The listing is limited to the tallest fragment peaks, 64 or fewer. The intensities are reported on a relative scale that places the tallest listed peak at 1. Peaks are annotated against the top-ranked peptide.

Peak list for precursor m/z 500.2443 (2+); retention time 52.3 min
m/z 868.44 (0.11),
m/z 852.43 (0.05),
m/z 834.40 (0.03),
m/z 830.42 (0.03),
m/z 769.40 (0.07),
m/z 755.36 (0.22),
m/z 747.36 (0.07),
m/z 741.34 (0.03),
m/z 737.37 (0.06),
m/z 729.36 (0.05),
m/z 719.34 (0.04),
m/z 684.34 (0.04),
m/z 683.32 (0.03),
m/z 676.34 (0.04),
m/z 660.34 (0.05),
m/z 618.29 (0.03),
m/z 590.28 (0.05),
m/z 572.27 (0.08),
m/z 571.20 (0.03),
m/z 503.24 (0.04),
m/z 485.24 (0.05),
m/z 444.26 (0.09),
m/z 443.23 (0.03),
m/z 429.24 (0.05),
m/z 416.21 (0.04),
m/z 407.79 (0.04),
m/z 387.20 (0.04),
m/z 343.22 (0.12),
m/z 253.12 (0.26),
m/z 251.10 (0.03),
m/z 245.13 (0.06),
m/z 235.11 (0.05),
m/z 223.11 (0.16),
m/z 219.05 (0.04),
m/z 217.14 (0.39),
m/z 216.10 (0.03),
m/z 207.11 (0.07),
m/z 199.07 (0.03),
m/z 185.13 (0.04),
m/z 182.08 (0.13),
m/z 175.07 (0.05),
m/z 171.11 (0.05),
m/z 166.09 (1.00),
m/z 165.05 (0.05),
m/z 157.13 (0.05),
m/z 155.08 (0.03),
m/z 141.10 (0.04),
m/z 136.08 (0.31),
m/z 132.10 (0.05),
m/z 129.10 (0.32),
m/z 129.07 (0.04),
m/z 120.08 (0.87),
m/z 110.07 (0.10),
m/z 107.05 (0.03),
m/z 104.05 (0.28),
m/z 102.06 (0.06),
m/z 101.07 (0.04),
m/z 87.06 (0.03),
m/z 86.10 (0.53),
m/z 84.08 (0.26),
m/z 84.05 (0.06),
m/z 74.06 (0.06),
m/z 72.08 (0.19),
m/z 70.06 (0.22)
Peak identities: 166.09 -> y1 | 253.12 -> y2 | 755.36 -> y7 | 868.44 -> y8 | 245.13 -> b2 | 444.26 -> b4 | 660.34 -> b6 | 747.36 -> b7 | 834.40 -> b8 | 235.11 -> y2-H2O | 729.36 -> b7-H2O | 217.14 -> a2 | 175.07 -> int. SS | 416.21 -> int. KASE | 84.05 -> imm(E-H2O) | 84.08 -> imm(K-NH3) | 86.10 -> imm(L/I) | 102.06 -> imm(E) | 104.05 -> imm(M) | 120.08 -> imm(F)
Proposed peptide: MLKASESSF
Confidence: 99%
Alternatives: nothing close
Molecular formula: C43H70N10O15S
Calculated mass: 998.4743 Da
Error: -0.2 ppm
Explained intensity: 60%
Bond coverage: 6 of 8
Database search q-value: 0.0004
Protein's organism: Homo sapiens
Neutral mass: 998.474 Da

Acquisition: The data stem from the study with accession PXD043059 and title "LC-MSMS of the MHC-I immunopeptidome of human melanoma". Species: Homo sapiens. Recorded for this sample: extract: MHC class I immunoprecipitated peptides. The peptides were not produced by a protease digestion step. MS used: orbitrap.